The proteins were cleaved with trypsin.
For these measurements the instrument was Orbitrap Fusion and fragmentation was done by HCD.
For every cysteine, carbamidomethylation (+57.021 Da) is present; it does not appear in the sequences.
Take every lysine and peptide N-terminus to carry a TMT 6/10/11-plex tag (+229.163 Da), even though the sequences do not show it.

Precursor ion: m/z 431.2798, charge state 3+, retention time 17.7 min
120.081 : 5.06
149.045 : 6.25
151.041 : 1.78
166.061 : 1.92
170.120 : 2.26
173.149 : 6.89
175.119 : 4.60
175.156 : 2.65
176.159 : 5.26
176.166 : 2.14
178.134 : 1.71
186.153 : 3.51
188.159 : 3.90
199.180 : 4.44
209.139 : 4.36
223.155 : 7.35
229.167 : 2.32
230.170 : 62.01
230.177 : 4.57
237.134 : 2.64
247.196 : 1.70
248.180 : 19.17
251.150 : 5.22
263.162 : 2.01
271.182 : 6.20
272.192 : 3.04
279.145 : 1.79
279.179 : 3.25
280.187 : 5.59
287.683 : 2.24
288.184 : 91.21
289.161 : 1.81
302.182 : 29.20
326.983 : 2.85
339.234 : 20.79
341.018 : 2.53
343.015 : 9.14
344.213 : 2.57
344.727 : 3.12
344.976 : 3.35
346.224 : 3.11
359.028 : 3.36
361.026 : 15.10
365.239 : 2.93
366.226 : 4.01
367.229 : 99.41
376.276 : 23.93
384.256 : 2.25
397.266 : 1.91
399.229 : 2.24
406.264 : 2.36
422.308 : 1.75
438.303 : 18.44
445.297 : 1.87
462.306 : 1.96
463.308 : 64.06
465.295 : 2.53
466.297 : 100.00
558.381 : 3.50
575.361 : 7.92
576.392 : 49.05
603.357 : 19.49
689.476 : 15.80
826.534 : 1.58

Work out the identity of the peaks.
209.14 (internal VH-CO) | 223.16 (y2-H2O²⁺) | 230.17 (intact tag) | 237.13 (internal VH) | 251.15 (internal HL) | 280.19 (y3-NH3²⁺) | 302.18 (b3²⁺) | 339.23 (a1) | 367.23 (b1) | 376.28 (y1) | 406.26 (b5-H2O²⁺) | 438.30 (a2) | 445.30 (y2-H2O) | 463.31 (y2) | 466.30 (b2) | 558.38 (y3-H2O) | 575.36 (a3) | 576.39 (y3) | 603.36 (b3) | 689.48 (y4) | 826.53 (y5)

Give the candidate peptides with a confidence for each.
HVHLLSK [confident, 99%]

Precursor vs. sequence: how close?
m/z (calc) = 431.2799; error = -0.2 ppm.

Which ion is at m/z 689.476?
Peak m/z 689.476 -> y4: the last 4 residues (LLSK), charge 1+.